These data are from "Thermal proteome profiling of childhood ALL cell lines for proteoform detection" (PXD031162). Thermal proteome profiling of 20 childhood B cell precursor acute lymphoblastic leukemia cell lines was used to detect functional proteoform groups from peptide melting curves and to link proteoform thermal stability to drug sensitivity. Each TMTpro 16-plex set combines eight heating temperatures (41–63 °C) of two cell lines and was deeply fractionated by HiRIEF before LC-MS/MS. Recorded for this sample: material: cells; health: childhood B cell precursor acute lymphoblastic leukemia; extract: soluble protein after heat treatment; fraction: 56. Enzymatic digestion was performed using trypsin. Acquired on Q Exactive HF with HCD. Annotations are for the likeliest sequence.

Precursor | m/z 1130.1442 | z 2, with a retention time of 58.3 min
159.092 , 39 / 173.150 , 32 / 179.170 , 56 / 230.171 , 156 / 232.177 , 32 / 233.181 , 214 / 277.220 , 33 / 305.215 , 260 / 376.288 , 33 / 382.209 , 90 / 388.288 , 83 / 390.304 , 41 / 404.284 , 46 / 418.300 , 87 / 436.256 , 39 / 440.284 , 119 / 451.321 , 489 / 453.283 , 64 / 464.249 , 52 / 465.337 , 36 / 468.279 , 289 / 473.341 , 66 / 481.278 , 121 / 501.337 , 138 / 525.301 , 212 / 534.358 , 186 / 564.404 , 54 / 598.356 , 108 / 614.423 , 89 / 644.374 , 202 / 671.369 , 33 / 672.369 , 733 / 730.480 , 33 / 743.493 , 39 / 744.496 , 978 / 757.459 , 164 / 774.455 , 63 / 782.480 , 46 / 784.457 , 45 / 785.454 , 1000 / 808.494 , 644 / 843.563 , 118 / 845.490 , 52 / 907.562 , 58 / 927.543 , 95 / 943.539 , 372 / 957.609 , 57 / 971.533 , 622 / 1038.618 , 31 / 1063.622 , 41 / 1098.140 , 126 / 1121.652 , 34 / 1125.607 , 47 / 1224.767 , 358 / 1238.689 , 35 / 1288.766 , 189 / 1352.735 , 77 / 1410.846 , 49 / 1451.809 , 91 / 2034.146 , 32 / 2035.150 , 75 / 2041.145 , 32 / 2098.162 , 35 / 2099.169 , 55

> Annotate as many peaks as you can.
y1: 451.321
y2: 598.356
y4: 808.494
y5: 907.562
y9: 1288.766
b1: 468.279
b2: 525.301
b3: 672.369
b4: 785.454
b5: 971.533
b7: 1125.607
b8: 1238.689
b9: 1352.735
b10: 1451.809
y2-CH4SO: 534.358
y4-CH4SO: 744.496
y5-CH4SO: 843.563
y6-CH4SO: 957.609
y9-CH4SO: 1224.767
y10-CH4SO: 1410.846
a1: 440.284
a3: 644.374
a4: 757.459
a5: 943.539
internal-PGLN: 382.209
internal-PGLNV: 481.278
immonium W: 159.092
whole tag: 305.215

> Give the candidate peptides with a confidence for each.
[+304.2071]-YGFLWPGLNVPLM[+15.9949]K[+304.2071] (firm, 99%)

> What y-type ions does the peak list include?
y1, y2, y4, y5 and y9.